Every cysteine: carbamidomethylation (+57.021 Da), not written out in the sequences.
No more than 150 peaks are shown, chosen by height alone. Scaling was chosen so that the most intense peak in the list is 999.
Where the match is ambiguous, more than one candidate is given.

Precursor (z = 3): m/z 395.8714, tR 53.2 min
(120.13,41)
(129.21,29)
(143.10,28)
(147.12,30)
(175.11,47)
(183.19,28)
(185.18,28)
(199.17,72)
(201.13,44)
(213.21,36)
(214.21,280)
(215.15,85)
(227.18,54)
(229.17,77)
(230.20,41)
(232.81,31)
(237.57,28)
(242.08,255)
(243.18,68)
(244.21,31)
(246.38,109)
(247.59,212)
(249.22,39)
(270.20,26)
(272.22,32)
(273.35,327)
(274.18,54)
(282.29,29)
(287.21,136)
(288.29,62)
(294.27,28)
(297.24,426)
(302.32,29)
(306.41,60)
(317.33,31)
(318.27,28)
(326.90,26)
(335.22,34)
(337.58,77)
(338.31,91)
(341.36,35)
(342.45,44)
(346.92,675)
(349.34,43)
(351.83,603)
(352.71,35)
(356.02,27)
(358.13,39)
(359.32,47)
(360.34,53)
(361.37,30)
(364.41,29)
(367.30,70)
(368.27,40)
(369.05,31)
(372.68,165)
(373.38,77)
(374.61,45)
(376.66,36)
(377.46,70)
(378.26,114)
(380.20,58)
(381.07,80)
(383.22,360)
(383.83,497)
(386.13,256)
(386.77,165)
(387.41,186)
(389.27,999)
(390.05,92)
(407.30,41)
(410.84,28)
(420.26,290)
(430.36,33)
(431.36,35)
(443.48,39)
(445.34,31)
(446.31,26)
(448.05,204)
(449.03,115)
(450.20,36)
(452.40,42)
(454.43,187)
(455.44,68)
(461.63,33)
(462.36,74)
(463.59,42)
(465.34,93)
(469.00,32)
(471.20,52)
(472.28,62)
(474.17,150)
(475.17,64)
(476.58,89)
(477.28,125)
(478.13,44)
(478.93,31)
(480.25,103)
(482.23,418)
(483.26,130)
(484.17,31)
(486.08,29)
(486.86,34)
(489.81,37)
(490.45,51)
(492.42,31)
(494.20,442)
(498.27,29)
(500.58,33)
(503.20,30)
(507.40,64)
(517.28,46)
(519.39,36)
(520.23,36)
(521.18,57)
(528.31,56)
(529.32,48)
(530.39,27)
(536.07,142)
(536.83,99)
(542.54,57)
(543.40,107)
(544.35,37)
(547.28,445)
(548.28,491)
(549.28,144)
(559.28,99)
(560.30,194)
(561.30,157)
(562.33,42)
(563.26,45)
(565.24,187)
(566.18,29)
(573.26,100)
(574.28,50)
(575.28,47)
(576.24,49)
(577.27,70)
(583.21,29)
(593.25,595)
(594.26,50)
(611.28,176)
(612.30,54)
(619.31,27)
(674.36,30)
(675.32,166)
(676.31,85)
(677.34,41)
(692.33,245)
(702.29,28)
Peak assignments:
175.11 y1 +R
494.20 y4 +FGD
247.59 y4++
465.34 b4
692.33 b6 +QV
346.92 b6++
420.26 b7++ +F
297.24 y5++ or b5++
593.25 y5 or b5
Proposed sequence: HVEVQVFGDR
Certainty: 98%
Modified residues: none
Elemental formula: C52H80N16O16
Theoretical neutral mass: 1184.5938 Da
Intensity explained: 19%
Backbone bonds with an ion: 4 of 9
Residues whose order the peaks leave open: H1-V4, Q5-V6, G8-D9

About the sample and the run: The analysed material came from Magallana gigas. Experimental condition: material: gill mitochondria; extract: phosphoprotein-enriched mitochondrial proteins. The digestion used trypsin. The peptide ions were fragmented by CID. Expect fragment mass errors of up to 0.5 m/z.